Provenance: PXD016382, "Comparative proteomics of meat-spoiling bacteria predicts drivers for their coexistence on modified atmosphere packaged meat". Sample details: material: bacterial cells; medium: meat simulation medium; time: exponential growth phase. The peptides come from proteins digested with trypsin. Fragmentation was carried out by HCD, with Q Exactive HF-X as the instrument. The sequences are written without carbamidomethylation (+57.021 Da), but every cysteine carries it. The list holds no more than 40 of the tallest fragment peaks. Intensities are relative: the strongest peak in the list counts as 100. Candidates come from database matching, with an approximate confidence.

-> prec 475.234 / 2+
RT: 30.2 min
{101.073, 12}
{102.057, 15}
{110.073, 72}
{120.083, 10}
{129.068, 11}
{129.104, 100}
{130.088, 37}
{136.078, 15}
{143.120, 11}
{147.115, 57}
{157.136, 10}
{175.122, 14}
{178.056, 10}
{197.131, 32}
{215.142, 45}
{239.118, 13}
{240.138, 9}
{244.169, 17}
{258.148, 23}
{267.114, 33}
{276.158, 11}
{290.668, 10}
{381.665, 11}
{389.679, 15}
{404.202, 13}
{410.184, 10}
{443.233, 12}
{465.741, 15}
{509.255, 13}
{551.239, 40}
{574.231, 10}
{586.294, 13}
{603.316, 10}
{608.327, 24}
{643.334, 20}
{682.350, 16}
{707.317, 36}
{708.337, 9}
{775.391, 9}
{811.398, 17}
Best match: EIGVM[Oxidation]CPK
Assignment confidence: near certain
Mods: oxidation on M5 | Chemical formula: C39H68N10O13S2 | Explained intensity: 41% | Backbone bonds with an ion: 4 of 7 | Species: Brochothrix thermosphacta | Precursor neutral mass: 948.453 Da
Ions assigned: 102.057 is a1, 129.104 is y1-H2O, 130.088 is y1-NH3, 147.115 is y1, 215.142 is a2, 244.169 is y2, 404.202 is y3, 443.233 is parent-CH4SO++, 551.239 is y4, 643.334 is y6-CH4SO